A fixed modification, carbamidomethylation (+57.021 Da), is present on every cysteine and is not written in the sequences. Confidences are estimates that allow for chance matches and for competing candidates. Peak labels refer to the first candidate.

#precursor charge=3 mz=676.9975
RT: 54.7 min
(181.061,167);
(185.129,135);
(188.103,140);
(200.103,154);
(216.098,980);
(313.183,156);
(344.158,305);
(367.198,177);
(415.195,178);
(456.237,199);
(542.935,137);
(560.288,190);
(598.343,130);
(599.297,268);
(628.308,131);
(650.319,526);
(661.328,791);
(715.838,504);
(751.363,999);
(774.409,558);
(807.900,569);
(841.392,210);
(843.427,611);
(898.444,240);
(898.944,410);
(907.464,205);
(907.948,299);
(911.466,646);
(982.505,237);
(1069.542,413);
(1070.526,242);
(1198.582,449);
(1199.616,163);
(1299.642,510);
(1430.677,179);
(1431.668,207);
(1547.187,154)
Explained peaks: 560.288 = y5; 661.328 = y6; 774.409 = y7; 911.466 = y8; 456.237 = y8(2+); 982.505 = y9; 1069.542 = y10; 1198.582 = y11; 1299.642 = y12; 650.319 = y12(2+); 1430.677 = y13; 715.838 = y13(2+); 751.363 = y14(2+); 807.900 = y15(2+); 843.427 = y16(2+); 907.464 = y17(2+); 216.098 = b2; 344.158 = b3; 415.195 = b4; 898.444 = y17-H2O(2+); 898.944 = y17-NH3(2+); 188.103 = a2; 185.129 = AL internal; 200.103 = QA internal
Suggested sequence: SQQALAMTESAHITAENAR 0.99
PTMs: none
Calculated monoisotopic mass: 2027.9695 Da
Error: +0.6 ppm
Backbone bonds with an ion: 13 of 18
Protein: Laminin subunit beta-1 (RvY_04999-1, A0A1D1V080)
Position in protein: 1452-1470

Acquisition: Species listed for the study: Ramazzottius varieornatus and Hypsibius exemplaris. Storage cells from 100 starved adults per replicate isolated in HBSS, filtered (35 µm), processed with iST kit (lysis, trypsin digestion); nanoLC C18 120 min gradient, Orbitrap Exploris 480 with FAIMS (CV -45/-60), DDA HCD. Conditions of this sample: material: storage cells; treatment: starved 48 h. The proteins were cleaved with trypsin. Fragmentation was carried out by HCD, with Orbitrap Exploris 480 as the instrument.